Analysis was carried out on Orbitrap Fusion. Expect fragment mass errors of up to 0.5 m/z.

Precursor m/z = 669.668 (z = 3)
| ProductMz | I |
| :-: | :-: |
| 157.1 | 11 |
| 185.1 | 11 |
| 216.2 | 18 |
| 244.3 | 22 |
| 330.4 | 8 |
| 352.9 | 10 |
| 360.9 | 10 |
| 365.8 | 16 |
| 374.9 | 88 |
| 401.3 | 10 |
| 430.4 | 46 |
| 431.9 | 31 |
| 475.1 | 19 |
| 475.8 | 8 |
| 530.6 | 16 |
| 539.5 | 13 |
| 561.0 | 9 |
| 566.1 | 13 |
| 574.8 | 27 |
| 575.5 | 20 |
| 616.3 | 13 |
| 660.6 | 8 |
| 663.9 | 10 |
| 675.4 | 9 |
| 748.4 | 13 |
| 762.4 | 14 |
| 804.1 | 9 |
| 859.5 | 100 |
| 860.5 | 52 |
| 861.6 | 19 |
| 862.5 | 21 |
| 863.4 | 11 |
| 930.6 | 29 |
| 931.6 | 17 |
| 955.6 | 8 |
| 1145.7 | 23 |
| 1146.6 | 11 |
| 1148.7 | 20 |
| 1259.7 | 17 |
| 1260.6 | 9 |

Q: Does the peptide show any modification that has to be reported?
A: Yes. Mods: phosphorylation on S13.

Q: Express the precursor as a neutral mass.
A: 2005.982 Da, obtained as 3 × (m/z − 1.00728).

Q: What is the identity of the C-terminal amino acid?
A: That is lysine (K).

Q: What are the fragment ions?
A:
| m/z | ion |
|---|---|
| 352.9 | y6²⁺ |
| 401.3 | y7²⁺ +P |
| 1148.7 | y10 +VTF |
| 574.8 | y10²⁺ |
| 859.5 | b8 |
| 430.4 | b8²⁺ |
| 530.6 | b10²⁺ +VT |
| 862.5 | b16²⁺ |
| 804.1 | b15-H2O²⁺ |
| 663.9 | parent-H2O³⁺ |

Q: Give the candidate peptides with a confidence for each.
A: MRGEGTVKVTFPS[Phospho]GPVHK
Estimated confidence: strong, 85%
Close rivals: MRGEGTVKVT[Phospho]FPSGPVHK [very weak, 10%]
The fragments leave the site open.

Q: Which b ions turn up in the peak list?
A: b8, b10 and b16.

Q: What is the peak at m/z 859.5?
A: For m/z 859.5, the assignment is b8: the first 8 residues (MRGEGTVK), charge 1+.

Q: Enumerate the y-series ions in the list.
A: y6, y7 and y10.